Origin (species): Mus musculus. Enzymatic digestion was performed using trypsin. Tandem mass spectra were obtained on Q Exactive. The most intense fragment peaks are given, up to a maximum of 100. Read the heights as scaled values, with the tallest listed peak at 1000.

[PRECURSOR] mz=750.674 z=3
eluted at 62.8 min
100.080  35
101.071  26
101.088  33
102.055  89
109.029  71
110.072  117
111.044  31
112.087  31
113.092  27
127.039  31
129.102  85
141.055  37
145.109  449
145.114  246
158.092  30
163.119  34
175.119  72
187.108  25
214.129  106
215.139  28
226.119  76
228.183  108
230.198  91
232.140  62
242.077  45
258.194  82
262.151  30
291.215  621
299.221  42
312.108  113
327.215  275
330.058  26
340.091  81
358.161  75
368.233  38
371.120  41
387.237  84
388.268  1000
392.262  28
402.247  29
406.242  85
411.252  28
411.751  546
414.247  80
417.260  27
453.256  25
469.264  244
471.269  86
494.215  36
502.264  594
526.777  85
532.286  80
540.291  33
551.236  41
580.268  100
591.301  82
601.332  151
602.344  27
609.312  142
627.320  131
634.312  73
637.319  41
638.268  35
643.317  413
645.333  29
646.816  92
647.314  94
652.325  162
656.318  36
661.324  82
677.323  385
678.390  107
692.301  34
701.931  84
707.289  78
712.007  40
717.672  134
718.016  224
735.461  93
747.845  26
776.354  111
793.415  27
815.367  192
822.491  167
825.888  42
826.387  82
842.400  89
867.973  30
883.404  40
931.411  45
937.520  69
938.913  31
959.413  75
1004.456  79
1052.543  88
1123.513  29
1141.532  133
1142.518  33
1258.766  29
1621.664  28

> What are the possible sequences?
(itraq4)-IEDVGS(ph)DEEDDSGK(itraq4)DK(itraq4)
Estimated confidence: 0.99

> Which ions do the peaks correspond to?
291.22 (y1) | 406.24 (y2) | 735.46 (y4) | 368.23 (y4(2+)) | 822.49 (y5) | 411.75 (y5(2+)) | 937.52 (y6) | 469.26 (y6(2+)) | 1052.54 (y7) | 526.78 (y7(2+)) | 591.30 (y8(2+)) | 258.19 (b1) | 387.24 (b2) | 502.26 (b3) | 601.33 (b4) | 646.82 (y9-H2O(2+)) | 647.31 (y9-NH3(2+)) | 747.85 (y11-H3PO4(2+)) | 776.35 (y12-H3PO4(2+)) | 825.89 (y13-H3PO4(2+)) | 883.40 (y14-H3PO4(2+)) | 842.40 (b7-H3PO4) | 931.41 (b15-H3PO4(2+)) | 230.20 (a1) | 718.02 (parent-H3PO4(3+)) | 417.26 (internal-SGK(itraq4)) | 532.29 (internal-DSGK(itraq4)) | 102.06 (E immonium) | 145.11 (whole tag) | 826.39 (y13-H3PO4(2+) M+1)